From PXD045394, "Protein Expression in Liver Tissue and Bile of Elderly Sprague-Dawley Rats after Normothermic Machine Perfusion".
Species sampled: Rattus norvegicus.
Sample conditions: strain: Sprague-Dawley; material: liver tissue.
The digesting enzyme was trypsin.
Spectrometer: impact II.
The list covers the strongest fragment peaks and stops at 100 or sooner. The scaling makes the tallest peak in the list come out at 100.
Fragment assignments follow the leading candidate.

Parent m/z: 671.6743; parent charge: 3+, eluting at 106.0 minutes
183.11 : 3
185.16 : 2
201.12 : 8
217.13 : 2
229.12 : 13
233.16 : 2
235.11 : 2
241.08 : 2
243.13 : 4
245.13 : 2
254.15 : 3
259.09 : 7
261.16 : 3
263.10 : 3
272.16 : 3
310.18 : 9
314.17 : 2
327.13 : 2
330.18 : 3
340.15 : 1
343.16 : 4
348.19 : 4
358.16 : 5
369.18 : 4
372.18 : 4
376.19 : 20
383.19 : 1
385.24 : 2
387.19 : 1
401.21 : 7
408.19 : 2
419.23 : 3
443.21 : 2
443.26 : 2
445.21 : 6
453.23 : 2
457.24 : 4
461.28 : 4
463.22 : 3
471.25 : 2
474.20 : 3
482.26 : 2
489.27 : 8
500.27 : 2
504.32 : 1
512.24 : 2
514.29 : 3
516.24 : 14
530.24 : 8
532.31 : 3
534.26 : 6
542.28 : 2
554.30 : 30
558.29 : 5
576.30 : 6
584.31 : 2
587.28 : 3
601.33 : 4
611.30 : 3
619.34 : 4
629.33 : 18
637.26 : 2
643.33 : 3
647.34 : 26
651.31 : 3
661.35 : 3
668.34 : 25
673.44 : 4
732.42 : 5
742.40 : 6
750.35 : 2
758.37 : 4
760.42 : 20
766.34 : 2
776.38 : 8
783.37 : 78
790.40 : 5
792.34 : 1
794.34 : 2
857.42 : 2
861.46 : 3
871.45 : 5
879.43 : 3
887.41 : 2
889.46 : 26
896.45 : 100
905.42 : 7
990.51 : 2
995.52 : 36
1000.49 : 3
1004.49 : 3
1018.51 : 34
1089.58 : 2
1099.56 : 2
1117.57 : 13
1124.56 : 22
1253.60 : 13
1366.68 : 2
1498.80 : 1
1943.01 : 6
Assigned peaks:
310.18: y2
457.24: y3
554.30: y4
668.34: y5
783.37: y6
896.45: y7
995.52: y8
1124.56: y9
1253.60: y10
1366.68: y11
229.12: b2
376.19: b3
489.27: b4
576.30: b5
647.34: b6
760.42: b7
889.46: b8
1018.51: b9
1117.57: b10
651.31: y5-NH3
766.34: y6-NH3
879.43: y7-NH3
558.29: b5-H2O
629.33: b6-H2O
871.45: b8-H2O
1000.49: b9-H2O
1099.56: b10-H2O
201.12: a2
348.19: a3
461.28: a4
619.34: a6
732.42: a7
990.51: a9
1089.58: a10
217.13: int PF-CO
233.16: int FL-CO
235.11: int DF-CO
241.08: int EE-H2O
243.13: int LE
245.13: int PF
254.15: int LSA-H2O
259.09: int EE
261.16: int FL
263.10: int DF
272.16: int LSA
327.13: int DNP
343.16: int IDN
358.16: int EEV
372.18: int LEE
385.24: int LSAL
401.21: int SALE
408.19: int PFY
419.23: int FLSA
443.21: int ALEE
463.22: int DFLS
474.20: int DNPF
Peptide call: LDFLSALEEVIDNPFYK (99%)
Formula: C95H141N19O29
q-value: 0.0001
Precursor neutral mass: 2012.001 Da